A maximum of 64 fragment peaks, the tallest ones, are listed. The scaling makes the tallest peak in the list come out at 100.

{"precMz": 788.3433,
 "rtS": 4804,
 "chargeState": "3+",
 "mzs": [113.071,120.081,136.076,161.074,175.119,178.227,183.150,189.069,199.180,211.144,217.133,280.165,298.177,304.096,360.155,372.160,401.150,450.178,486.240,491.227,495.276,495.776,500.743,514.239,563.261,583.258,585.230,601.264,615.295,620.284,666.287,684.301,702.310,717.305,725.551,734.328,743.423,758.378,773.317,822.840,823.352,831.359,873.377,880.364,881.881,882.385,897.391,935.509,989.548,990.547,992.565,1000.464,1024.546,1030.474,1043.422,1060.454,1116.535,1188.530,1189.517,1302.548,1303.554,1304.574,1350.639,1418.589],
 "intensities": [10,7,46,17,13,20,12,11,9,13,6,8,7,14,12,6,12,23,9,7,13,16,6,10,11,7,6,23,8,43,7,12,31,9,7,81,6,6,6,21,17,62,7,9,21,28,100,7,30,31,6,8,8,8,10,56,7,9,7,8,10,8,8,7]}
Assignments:
175.119,y1 +R
450.178,y3 +C(+57.02)D
563.261,y4 +L
620.284,y5 +G
734.328,y6 +N
897.391,y7 +Y
1060.454,y8 +Y
1188.530,y9 +Q
1302.548,y10 +N
831.359,y13++ +PFD
881.881,y14++ +T
1030.474,y17++ +PLS
189.069,b2 +GM
304.096,b3 +D
401.150,b4 +P
514.239,b5 +L
601.264,b6 +S
702.310,b7 +T
1303.554,b12
717.305,y6-NH3
880.364,y7-NH3
1043.422,y8-NH3
822.840,y13-NH3++
873.377,y14-NH3++
583.258,b6-H2O
684.301,b7-H2O
161.074,a2
486.240,a5
183.150,int(PL-CO)
211.144,int(PL)
280.165,int(PLS-H2O)
298.177,int(PLS)
360.155,int(PFD)
120.081,immonium F
136.076,immonium Y
882.385,y14++ 13C
Interpretation: GMDPLSTPFDNQYYNGLC(+57.02)DR, confident
Modified residues: carbamidomethylation on C18
Chemical formula: C101H147N27O35S2
Error: +3.7 ppm
Intensity explained: 73%
Cleavages seen: 15 of 19
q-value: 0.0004
Neutral mass: 2362.008 Da
Cleavage: one end was not made by the enzyme
Order not fixed by the main ion series: G1-M2, P8-D10, C18-D19

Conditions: Digest: trypsin. Run on Orbitrap Fusion Lumos, fragmented with HCD.